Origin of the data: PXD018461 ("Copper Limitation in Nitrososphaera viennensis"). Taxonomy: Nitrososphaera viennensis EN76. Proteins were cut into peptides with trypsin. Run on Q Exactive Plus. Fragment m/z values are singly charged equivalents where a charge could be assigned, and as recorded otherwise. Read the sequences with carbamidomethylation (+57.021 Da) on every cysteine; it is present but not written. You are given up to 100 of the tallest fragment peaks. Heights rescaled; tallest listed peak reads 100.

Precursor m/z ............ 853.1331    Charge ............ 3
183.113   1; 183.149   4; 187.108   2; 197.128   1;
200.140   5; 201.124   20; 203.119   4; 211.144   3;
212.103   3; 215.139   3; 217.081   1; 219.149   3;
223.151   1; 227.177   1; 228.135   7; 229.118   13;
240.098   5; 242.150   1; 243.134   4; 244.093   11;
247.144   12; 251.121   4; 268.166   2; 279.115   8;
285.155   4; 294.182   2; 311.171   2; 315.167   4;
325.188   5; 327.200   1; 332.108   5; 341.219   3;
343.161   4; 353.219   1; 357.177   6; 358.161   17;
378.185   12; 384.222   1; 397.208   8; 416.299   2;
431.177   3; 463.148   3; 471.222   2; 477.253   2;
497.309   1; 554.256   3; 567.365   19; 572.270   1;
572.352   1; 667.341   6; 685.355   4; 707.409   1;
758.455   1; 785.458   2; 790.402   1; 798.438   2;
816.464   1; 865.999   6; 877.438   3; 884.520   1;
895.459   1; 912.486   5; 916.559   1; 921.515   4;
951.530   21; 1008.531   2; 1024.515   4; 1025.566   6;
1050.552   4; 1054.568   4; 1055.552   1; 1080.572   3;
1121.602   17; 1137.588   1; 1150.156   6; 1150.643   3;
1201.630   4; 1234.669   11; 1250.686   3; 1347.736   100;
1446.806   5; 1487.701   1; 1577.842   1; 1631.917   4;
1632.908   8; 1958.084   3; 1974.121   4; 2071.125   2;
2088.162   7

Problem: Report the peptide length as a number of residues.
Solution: It contains 22 residues.

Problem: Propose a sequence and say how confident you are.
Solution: DLELENIVGNLLIAEYQVDKLR (99%)

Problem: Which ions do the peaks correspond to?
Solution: 416.299 -> y(3) | 758.455 -> y(6) | 921.515 -> y(7) | 1050.552 -> y(8) | 1121.602 -> y(9) | 1234.669 -> y(10) | 1631.917 -> y(14) | 816.464 -> y(14)(2+) | 865.999 -> y(15)(2+) | 1958.084 -> y(17) | 229.118 -> b(2) | 358.161 -> b(3) | 200.140 -> y(3)-NH3(2+) | 201.124 -> a(2) | 285.155 -> internal GNL | 341.219 -> internal NLL | 343.161 -> internal QVD | 357.177 -> internal LEN | 384.222 -> internal NIVG

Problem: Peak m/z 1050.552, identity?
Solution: The peak at m/z 1050.552 belongs to y(8), i.e. the last 8 residues (EYQVDKLR), charge 1+.

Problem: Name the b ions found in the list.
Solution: b2 and b3.